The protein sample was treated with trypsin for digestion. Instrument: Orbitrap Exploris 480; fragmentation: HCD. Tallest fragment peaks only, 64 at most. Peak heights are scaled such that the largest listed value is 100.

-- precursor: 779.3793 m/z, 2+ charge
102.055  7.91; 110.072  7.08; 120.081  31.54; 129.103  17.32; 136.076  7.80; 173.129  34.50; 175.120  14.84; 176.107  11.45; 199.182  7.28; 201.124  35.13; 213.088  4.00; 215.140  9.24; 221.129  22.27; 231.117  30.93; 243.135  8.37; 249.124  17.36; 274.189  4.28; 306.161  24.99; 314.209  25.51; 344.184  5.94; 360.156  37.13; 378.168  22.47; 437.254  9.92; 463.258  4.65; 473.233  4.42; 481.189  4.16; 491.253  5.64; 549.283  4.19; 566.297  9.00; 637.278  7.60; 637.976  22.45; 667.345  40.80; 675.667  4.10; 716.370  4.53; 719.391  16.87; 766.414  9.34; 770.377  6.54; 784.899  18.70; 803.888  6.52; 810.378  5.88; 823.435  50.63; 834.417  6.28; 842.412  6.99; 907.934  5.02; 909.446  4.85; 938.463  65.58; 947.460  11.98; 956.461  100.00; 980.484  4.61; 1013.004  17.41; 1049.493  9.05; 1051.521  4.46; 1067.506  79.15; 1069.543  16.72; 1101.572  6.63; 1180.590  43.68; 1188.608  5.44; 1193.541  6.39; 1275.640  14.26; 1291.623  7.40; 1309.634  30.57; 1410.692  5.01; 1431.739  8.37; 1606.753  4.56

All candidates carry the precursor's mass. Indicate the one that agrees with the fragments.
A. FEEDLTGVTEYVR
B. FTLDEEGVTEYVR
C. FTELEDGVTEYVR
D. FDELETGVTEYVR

Which one? C, FTELEDGVTEYVR.

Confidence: secure
Ion assignments: 175.120: y1; 274.189: y2; 437.254: y3; 566.297: y4; 667.345: y5; 766.414: y6; 823.435: y7; 938.463: y8; 1067.506: y9; 1180.590: y10; 1309.634: y11; 1410.692: y12; 249.124: b2; 378.168: b3; 491.253: b4; 1049.493: y9-18; 1291.623: y11-18; 231.117: b2-18; 360.156: b3-18; 221.129: a2; 463.258: a4; 770.377: precursor-18(2+); 215.140: int(EL-28); 243.135: int(EL); 344.184: int(TEL); 102.055: imm. E; 120.081: imm. F; 136.076: imm. Y
Looks chimeric with: TVIIPMDHGVSSGPLDGIKDMR, charge 3, m/z 780.07; its peaks: 201.124: b2; 306.161: y2; 314.209: b3; 549.283: y4; 719.391: y6; 834.417: y7; 1101.572: y10; 1188.608: y11; 1275.640: y12; 1431.739: y14